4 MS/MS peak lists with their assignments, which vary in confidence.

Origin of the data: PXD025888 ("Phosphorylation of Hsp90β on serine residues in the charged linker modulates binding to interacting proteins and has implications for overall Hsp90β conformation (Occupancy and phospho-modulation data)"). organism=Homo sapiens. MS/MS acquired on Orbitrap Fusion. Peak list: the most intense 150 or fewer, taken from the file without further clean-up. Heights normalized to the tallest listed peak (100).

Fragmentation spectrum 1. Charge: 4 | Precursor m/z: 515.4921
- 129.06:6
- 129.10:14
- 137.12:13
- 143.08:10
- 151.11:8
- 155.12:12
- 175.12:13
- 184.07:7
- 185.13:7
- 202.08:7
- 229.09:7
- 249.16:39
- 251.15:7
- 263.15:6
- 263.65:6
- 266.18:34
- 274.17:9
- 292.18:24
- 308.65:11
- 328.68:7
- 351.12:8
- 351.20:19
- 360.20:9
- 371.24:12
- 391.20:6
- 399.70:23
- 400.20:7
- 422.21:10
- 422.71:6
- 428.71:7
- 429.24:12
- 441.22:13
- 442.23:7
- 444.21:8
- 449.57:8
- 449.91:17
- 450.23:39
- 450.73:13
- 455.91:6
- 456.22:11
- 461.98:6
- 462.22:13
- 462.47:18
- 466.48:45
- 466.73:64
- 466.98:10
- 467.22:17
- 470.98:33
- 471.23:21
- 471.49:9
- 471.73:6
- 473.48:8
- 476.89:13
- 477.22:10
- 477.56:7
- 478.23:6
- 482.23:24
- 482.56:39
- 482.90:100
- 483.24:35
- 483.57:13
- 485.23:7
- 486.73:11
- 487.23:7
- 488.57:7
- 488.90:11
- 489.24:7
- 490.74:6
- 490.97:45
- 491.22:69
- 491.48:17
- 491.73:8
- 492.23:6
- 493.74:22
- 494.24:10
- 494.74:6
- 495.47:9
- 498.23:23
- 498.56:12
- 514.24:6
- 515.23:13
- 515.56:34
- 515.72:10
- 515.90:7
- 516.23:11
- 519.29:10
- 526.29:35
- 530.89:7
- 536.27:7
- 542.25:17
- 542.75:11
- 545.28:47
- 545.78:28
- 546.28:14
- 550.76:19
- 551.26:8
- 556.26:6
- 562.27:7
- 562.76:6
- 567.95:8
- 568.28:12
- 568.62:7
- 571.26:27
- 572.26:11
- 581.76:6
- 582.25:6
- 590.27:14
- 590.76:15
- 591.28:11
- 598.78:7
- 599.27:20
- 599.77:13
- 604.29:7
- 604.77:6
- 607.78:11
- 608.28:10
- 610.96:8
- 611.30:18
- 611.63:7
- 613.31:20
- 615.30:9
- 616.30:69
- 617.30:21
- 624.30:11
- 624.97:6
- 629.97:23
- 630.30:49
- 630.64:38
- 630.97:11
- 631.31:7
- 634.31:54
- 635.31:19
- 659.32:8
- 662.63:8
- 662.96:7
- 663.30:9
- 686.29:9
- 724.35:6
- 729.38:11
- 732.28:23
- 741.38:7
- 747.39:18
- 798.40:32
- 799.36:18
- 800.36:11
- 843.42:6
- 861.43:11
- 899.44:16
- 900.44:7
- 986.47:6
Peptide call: VR[Label:13C(6)15N(4)]PS[Phospho]SDLNNSTGQSPHHK[Label:13C(6)15N(2)] 60%; alternatively VR[Label:13C(6)15N(4)]PSS[Phospho]DLNNSTGQSPHHK[Label:13C(6)15N(2)] 40%
Positional isomers that this scan does not fully resolve.
Fragment annotation, assuming the first: 634.31 is b6-H3PO4, 249.16 is b2-NH3, 450.23 is y8(2+), 526.29 is y4, 266.18 is b2, 798.40 is y7, 292.18 is y2, 732.28 is b6, 399.70 is y7(2+), 493.74 is y9(2+), 550.76 is y10(2+), 635.31 is b6-H3PO4 isotope, 747.39 is b7-H3PO4, 542.25 is y10-NH3(2+), 899.44 is y8, 450.73 is y8(2+) isotope, 137.12 is y1-H2O, 441.22 is y8-H2O(2+), 429.24 is y3, 155.12 is y1, 607.78 is y11(2+), 542.75 is y10-NH3(2+) isotope, 861.43 is b8-H3PO4, 494.24 is y9(2+) isotope, 519.29 is b5-H3PO4, 608.28 is y11(2+) isotope, 274.17 is y2-H2O, 551.26 is y10(2+) isotope, 741.38 is y6, 598.78 is y11-H2O(2+), 400.20 is y7(2+) isotope, 485.23 is y9-NH3(2+), 900.44 is y8 isotope, 724.35 is y6-NH3, 986.47 is y9, 494.74 is y9(2+) 2nd isotope, 263.65 is y4(2+)

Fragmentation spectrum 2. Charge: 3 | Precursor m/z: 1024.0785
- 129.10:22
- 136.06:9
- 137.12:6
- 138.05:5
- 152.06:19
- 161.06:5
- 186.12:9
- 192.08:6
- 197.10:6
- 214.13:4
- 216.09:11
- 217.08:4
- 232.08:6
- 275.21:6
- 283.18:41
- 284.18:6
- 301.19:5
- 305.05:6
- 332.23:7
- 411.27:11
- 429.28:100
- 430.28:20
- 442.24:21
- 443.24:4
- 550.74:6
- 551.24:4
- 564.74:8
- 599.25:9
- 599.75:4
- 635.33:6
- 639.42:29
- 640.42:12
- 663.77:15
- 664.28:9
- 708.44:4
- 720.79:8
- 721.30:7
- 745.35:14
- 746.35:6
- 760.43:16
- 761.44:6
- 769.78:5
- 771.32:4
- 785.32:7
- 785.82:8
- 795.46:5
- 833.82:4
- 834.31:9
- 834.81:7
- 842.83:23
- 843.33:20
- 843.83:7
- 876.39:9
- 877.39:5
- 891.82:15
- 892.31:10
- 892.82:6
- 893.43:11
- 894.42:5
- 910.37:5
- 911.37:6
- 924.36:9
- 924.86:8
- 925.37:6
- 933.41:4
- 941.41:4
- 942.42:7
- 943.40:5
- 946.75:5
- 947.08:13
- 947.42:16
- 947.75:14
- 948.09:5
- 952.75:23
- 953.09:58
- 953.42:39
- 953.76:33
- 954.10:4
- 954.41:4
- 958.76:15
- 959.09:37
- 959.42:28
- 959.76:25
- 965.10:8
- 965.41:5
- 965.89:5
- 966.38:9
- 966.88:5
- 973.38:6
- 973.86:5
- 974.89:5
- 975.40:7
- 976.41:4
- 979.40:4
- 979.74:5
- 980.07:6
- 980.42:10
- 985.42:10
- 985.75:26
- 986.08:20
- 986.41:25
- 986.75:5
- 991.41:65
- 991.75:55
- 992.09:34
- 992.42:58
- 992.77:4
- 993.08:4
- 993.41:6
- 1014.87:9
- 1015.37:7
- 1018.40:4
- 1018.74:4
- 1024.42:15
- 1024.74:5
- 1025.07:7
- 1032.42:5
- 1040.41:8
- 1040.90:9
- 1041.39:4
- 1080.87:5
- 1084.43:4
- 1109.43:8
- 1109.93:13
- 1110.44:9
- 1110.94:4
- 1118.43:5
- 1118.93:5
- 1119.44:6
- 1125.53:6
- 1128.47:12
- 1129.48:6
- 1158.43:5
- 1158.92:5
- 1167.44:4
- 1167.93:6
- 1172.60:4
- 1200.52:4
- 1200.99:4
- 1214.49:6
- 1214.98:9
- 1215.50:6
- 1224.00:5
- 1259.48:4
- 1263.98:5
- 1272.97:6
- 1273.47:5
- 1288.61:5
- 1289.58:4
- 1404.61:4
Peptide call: GRLDSSEMDHS[Phospho]ENEDYTMSS[Phospho]PLPGKK 80%; alternatively GRLDSSEMDHS[Phospho]ENEDYTMS[Phospho]SPLPGKK 15%
Positional isomers that this scan does not fully resolve.
Fragment annotation, assuming the first: 429.28 is y4, 991.41 is b9, 992.42 is b9 isotope, 283.18 is internal-PGK, 639.42 is y6, 842.83 is b15-H3PO4(2+), 129.10 is y1-H2O, 442.24 is b4, 843.33 is b15-H3PO4(2+) isotope, 430.28 is y4 isotope, 891.82 is b15(2+), 663.77 is b12-H3PO4(2+), 745.35 is b7, 1128.47 is b10, 640.42 is y6 isotope, 411.27 is y4-H2O, 892.31 is b15(2+) isotope, 599.25 is b11-H3PO4(2+), 186.12 is internal-GK, 1014.87 is b17-H2O(2+), 924.36 is b16-H3PO4(2+), 664.28 is b12-H3PO4(2+) isotope, 1040.90 is y17(2+) isotope, 876.39 is b8, 564.74 is b10(2+), 924.86 is b16-H3PO4(2+) isotope, 785.82 is b14-H3PO4(2+) isotope, 1040.41 is y17(2+), 720.79 is b13-H3PO4(2+), 843.83 is b15-H3PO4(2+) 2nd isotope, 785.32 is b14-H3PO4(2+), 332.23 is y3, 721.30 is b13-H3PO4(2+) isotope, 1015.37 is b17-H2O(2+) isotope, 993.41 is b9 2nd isotope, 1129.48 is b10 isotope, 197.10 is b2-NH3, 284.18 is internal-PGK isotope, 275.21 is y2, 925.37 is b16-H3PO4(2+) 2nd isotope, 746.35 is b7 isotope, 1125.53 is y10, 892.82 is b15(2+) 2nd isotope, 769.78 is b13(2+), 1288.61 is y11, 1080.87 is b18-NH3(2+), 877.39 is b8 isotope, 795.46 is y8-H3PO4, 443.24 is b4 isotope, 599.75 is b11-H3PO4(2+) isotope, 214.13 is b2, 1018.40 is precursor-NH3(3+), 217.08 is internal-SE, 708.44 is y7-H3PO4, 1041.39 is y17(2+) 2nd isotope, 1018.74 is precursor-NH3(3+) isotope

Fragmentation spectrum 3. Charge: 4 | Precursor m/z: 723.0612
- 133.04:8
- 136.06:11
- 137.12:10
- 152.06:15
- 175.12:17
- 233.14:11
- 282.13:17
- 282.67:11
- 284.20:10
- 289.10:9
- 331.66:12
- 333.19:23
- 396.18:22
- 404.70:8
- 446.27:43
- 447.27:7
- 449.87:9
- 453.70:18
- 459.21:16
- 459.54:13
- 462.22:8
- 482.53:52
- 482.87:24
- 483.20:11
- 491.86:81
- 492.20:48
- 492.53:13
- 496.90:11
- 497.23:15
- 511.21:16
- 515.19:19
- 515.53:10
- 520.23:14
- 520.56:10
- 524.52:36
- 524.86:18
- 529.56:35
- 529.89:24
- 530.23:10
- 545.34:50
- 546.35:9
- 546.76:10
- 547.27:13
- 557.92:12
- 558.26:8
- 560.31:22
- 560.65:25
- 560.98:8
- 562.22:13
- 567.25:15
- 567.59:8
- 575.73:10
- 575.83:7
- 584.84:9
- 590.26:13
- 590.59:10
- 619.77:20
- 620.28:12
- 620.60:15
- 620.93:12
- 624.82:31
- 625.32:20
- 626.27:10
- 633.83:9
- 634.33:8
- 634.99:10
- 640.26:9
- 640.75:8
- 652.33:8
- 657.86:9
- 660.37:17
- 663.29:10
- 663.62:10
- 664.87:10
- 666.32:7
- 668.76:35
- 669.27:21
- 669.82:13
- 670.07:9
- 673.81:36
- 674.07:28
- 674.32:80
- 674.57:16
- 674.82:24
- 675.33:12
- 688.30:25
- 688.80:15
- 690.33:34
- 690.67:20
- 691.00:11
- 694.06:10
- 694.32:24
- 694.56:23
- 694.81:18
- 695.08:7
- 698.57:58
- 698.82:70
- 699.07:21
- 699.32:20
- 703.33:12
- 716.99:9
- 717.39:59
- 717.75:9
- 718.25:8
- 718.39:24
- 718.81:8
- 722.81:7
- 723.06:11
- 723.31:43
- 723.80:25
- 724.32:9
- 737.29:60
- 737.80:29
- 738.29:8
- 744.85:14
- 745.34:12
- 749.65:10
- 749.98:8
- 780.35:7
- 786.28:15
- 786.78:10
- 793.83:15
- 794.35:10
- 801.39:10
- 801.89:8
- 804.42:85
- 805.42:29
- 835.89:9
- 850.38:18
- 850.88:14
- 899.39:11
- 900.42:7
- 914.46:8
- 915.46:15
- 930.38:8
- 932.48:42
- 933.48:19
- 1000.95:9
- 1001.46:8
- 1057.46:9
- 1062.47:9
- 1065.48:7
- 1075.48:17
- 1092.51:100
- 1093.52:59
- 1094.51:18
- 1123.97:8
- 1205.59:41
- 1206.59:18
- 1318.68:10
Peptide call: RT[Phospho]RS[Phospho]VEDDEEGHLIC[Carbamidomethyl]QSGDVLSAR 99%
Fragment annotation: 1092.51 is y10, 804.42 is y8, 698.82 is precursor-H3PO4(4+) isotope, 737.29 is b12-H3PO4(2+), 717.39 is y7, 1093.52 is y10 isotope, 698.57 is precursor-H3PO4(4+), 545.34 is y5, 446.27 is y4, 932.48 is y9, 1205.59 is y11, 524.52 is b12(3+), 668.76 is b11-H3PO4(2+), 737.80 is b12-H3PO4(2+) isotope, 805.42 is y8 isotope, 718.39 is y7 isotope, 333.19 is y3, 396.18 is b6-H3PO4(2+), 699.07 is precursor-H3PO4(4+) 2nd isotope, 669.27 is b11-H3PO4(2+) isotope, 699.32 is precursor-H3PO4(4+) 3rd isotope, 933.48 is y9 isotope, 524.86 is b12(3+) isotope, 850.38 is b14-H3PO4(2+), 453.70 is b7-H3PO4(2+), 1206.59 is y11 isotope, 1094.51 is y10 2nd isotope, 1075.48 is y10-NH3, 282.13 is b4-H3PO4(2+), 175.12 is y1, 660.37 is y6, 511.21 is b8-H3PO4(2+), 793.83 is b13-H3PO4(2+), 915.46 is y9-NH3, 786.28 is b12(2+), 850.88 is b14-H3PO4(2+) isotope, 547.27 is y10(2+) isotope, 562.22 is b13(3+), 331.66 is b5-H3PO4(2+), 723.06 is precursor(4+), 546.76 is y10(2+), 575.73 is b9-H3PO4(2+), 1318.68 is y12, 786.78 is b12(2+) isotope, 546.35 is y5 isotope, 640.26 is b10-H3PO4(2+), 1000.95 is y18(2+), 289.10 is internal-C[Carbamidomethyl]Q, 717.75 is b11(2+), 1123.97 is b19-H3PO4(2+), 1001.46 is y18(2+) isotope, 738.29 is b12-H3PO4(2+) 2nd isotope, 133.04 is imm(C(cam)), 640.75 is b10-H3PO4(2+) isotope, 718.25 is b11(2+) isotope, 718.81 is precursor-NH3(4+), 914.46 is y9-H2O, 930.38 is b15-H3PO4(2+), 447.27 is y4 isotope, 1065.48 is y19(2+)

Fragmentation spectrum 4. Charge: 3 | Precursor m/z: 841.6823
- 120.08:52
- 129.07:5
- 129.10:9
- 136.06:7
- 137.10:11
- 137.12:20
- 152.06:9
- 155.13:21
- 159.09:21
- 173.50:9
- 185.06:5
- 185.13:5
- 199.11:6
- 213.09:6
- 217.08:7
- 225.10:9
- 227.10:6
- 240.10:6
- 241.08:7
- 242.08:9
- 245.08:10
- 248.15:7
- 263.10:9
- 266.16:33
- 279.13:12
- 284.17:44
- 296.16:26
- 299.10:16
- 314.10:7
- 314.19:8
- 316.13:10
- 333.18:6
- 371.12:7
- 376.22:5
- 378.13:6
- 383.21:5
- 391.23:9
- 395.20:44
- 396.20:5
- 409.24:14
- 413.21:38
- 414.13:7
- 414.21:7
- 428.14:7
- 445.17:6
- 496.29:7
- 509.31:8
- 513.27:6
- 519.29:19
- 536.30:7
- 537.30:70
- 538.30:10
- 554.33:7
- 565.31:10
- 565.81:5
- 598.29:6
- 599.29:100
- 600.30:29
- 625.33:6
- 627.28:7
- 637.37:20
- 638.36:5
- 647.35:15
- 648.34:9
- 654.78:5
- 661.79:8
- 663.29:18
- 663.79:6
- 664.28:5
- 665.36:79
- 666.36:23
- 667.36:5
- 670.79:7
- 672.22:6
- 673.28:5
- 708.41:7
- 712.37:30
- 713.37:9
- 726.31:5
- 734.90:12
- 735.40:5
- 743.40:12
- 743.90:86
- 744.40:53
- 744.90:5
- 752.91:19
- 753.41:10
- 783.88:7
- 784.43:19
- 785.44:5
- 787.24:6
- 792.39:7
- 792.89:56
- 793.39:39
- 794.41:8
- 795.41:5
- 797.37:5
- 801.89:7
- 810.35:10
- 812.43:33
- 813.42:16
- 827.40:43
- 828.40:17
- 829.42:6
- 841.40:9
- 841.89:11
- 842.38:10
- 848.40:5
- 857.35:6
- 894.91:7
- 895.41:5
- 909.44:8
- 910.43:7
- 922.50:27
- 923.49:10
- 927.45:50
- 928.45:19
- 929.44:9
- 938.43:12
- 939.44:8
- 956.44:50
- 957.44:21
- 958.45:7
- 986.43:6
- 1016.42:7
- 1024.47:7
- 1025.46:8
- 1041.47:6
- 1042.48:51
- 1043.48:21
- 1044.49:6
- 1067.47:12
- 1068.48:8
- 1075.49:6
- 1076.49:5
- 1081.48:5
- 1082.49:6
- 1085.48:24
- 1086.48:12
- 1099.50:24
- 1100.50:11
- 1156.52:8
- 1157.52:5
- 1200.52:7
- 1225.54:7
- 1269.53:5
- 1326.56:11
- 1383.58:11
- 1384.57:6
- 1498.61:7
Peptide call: ER[Label:13C(6)15N(4)]IQQFDDGGS[Phospho]DEEDIWEEK[Label:13C(6)15N(2)] 99%
Fragment annotation: 599.29 is y4, 665.36 is b5, 537.30 is b4, 120.08 is imm(F), 1042.48 is b8, 956.44 is y7, 927.45 is b7, 395.20 is y3-H2O, 284.17 is y2, 827.40 is y6, 413.21 is y3, 266.16 is y2-H2O, 812.43 is b6, 712.37 is y5, 600.30 is y4 isotope, 296.16 is b2, 1085.48 is y8, 1099.50 is b9, 666.36 is b5 isotope, 957.44 is y7 isotope, 159.09 is imm(W), 155.13 is y1, 1043.48 is b8 isotope, 637.37 is a5, 137.12 is y1-H2O, 784.43 is a6, 928.45 is b7 isotope, 519.29 is b4-H2O, 828.40 is y6 isotope, 813.42 is b6 isotope, 647.35 is b5-H2O, 409.24 is b3, 1086.48 is y8 isotope, 1067.47 is y8-H2O, 279.13 is b2-NH3, 938.43 is y7-H2O, 1100.50 is b9 isotope, 1383.58 is y12-H3PO4, 1326.56 is y11-H3PO4, 538.30 is b4 isotope, 245.08 is internal-DE, 316.13 is internal-WE, 391.23 is b3-H2O, 929.44 is b7 2nd isotope, 263.10 is internal-FD, 648.34 is b5-H2O isotope, 713.37 is y5 isotope, 939.44 is y7-H2O isotope, 909.44 is b7-H2O, 1156.52 is b10, 794.41 is b6-H2O, 509.31 is a4, 1068.48 is y8-H2O isotope, 1025.46 is b8-NH3, 1498.61 is y13-H3PO4, 670.79 is b12-H3PO4(2+), 1024.47 is b8-H2O, 1225.54 is b11-H3PO4, 910.43 is b7-H2O isotope, 1200.52 is y9, 958.45 is y7 2nd isotope, 217.08 is internal-DE-CO, 414.21 is y3 isotope, 1384.57 is y12-H3PO4 isotope, 378.13 is internal-FDD, 445.17 is internal-WEE, 1044.49 is b8 2nd isotope, 333.18 is b5(2+), 1082.49 is b9-NH3, 857.35 is b15-H3PO4(2+), 396.20 is y3-H2O isotope, 1157.52 is b10 isotope, 795.41 is b6-H2O isotope, 785.44 is a6 isotope, 667.36 is b5 2nd isotope, 638.36 is a5 isotope, 1269.53 is y10-H3PO4